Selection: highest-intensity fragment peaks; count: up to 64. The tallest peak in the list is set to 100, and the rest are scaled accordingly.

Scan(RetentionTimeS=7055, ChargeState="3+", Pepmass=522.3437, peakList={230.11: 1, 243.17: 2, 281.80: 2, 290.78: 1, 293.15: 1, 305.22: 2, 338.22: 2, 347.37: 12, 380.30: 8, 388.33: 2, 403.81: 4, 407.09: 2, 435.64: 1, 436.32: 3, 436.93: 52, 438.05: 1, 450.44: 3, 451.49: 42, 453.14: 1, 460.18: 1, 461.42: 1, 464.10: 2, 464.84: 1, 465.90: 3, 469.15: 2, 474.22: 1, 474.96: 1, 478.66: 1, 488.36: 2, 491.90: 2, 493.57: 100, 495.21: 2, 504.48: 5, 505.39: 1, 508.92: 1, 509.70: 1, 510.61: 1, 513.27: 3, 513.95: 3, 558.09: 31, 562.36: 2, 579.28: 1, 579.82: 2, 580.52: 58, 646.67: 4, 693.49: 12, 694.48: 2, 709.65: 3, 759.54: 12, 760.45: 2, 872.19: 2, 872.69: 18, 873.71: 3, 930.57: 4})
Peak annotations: 451.49 (y1), 580.52 (y2), 693.49 (y3), 347.37 (y3^2), 403.81 (y4^2), 646.67 (b3), 759.54 (b4), 380.30 (b4^2), 872.69 (b5), 436.93 (b5^2), 493.57 (b6^2), 558.09 (b7^2), 562.36 (y2-18), 694.48 (y3 13C), 760.45 (b4 13C), 873.71 (b5 13C)
Matches:
#1 (+304.21)-VIEILIEK(+304.21): 0.98
PTMs: a TMTpro tag on the N-terminus and a TMTpro tag on K8
Mass error: -0.3 ppm
Explained intensity: 83%
Stretches of unproven order: V1-E3

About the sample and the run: Organism: Mus musculus. Recorded for this sample: material: retina; mixed conditions: nine mouse strains at 4, 12 and 18 months, both sexes, plus pooled carrier channel. The protein sample was treated with trypsin for digestion. Instrument used: Orbitrap Eclipse. Fragmentation used: CID. The fragment scans are low resolution (about ±0.5 m/z).